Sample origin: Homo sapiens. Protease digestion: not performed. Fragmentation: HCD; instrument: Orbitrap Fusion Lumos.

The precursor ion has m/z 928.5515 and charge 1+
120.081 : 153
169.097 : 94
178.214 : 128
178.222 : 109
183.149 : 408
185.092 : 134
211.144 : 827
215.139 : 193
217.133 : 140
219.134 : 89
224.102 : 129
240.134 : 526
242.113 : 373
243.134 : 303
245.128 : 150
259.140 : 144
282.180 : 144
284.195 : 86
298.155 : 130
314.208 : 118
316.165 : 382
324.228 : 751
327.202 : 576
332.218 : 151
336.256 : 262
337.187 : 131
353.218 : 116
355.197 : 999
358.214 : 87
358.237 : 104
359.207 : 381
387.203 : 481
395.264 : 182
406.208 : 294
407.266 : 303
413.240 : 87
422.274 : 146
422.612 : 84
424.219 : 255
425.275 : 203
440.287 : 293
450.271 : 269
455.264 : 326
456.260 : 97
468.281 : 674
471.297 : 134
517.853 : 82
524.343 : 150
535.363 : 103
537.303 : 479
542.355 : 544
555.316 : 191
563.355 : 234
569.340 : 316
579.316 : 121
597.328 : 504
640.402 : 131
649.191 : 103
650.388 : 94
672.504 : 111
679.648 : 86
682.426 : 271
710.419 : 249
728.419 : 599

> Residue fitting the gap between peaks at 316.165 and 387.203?
The step is 71.038; alanine (A) has residue mass 71.037 and matches it.

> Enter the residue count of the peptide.
Length: 9 residues.

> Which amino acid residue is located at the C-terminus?
Valine, i.e. V.

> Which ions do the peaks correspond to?
* 219.134 = y2 +TV
* 332.218 = y3 +L
* 542.355 = y5 +PL
* 245.128 = b2 +FP
* 316.165 = b3 +A
* 387.203 = b4 +A
* 710.419 = b7 +PLL
* 314.208 = y3-18
* 524.343 = y5-18
* 217.133 = a2
* 359.207 = a4
* 682.426 = a7
* 120.081 = Imm-F

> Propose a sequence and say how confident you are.
* FPAAPLLTV (0.99)

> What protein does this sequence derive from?
Membralin (TMEM259, Q4ZIN3), residues 348 to 356.

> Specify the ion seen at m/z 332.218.
At m/z 332.218: y3, corresponding to the last 3 residues (LTV), charge 1+.

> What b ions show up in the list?
b2, b3, b4 and b7.